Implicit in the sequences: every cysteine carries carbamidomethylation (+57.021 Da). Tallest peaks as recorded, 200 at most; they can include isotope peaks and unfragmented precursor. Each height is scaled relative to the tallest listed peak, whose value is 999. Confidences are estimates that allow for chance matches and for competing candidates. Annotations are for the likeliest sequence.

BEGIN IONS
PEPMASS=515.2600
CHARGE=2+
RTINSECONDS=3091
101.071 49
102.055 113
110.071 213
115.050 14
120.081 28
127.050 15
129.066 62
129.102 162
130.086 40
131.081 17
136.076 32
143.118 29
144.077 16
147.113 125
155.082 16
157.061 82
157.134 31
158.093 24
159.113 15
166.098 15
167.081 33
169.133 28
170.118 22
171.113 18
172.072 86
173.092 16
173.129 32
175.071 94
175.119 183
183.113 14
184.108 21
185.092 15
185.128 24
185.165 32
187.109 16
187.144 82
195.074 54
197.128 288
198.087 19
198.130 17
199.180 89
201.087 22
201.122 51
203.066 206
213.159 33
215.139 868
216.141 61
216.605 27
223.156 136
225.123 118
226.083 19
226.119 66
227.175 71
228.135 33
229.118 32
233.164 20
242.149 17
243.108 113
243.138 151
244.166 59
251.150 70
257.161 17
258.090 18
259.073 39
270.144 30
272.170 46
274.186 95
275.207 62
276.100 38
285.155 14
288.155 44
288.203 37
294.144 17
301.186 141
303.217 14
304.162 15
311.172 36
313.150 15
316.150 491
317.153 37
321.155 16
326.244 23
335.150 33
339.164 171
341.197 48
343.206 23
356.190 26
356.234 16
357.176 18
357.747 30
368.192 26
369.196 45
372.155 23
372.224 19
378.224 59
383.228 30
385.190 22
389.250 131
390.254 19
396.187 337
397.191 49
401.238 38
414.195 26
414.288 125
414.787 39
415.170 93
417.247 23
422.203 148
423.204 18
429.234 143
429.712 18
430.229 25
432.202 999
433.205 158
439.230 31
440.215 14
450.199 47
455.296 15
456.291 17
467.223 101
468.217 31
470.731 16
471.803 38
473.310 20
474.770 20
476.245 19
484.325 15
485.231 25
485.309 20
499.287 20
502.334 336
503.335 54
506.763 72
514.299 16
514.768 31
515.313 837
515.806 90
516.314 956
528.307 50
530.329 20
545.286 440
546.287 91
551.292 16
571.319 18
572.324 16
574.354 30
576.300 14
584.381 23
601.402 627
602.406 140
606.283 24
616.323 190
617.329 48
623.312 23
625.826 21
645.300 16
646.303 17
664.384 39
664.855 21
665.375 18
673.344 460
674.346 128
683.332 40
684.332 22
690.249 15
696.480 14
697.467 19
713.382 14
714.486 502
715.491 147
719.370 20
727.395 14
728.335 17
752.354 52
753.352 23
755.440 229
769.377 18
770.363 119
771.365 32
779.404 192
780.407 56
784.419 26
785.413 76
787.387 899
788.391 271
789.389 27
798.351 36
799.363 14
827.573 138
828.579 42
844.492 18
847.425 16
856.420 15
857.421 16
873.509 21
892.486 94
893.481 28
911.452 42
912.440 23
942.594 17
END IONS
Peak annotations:
* 175.119 = y1 +R
* 335.150 = y2 +C
* 432.202 = y3 +P
* 545.286 = y4 +L
* 616.323 = y5 +A
* 673.344 = y6 +G
* 787.387 = y7 +N
* 357.176 = b3 +EIN
* 414.195 = b4 +G
* 485.231 = b5 +A
* 158.093 = y1-NH3
* 770.363 = y7-NH3
* 225.123 = b2-H2O
* 339.164 = b3-H2O
* 396.187 = b4-H2O
* 467.223 = b5-H2O
* 102.055 = a1
* 215.139 = a2
* 101.071 = int GA-CO
* 129.066 = int GA
* 144.077 = int NG-CO
* 157.134 = int AL-CO
* 172.072 = int NG
* 185.128 = int AL
* 228.135 = int IN
* 242.149 = int GAL
* 243.108 = int NGA
* 258.090 = int PC
* 285.155 = int ING
* 356.190 = int INGA
* 216.141 = a2 M+1
* 397.191 = b4-H2O M+1
* 433.205 = y3 M+1
* 546.287 = y4 M+1
* 617.329 = y5 M+1
* 674.346 = y6 M+1
* 771.365 = y7-NH3 M+1
* 788.391 = y7 M+1
* 789.389 = y7 M+2
Proposed sequence: EINGALPCR (prob. 0.99)
Molecular formula: C42H72N14O14S
Monoisotopic mass: 1028.5073 Da
Precursor error: -1.8 ppm
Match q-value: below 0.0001
Neutral mass: 1028.505 Da
Residues whose order the peaks leave open: E1-I2

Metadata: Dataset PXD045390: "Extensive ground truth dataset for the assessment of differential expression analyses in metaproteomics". Peptides were produced with trypsin as the protease. Instrument = Orbitrap Exploris 480; fragmentation = HCD.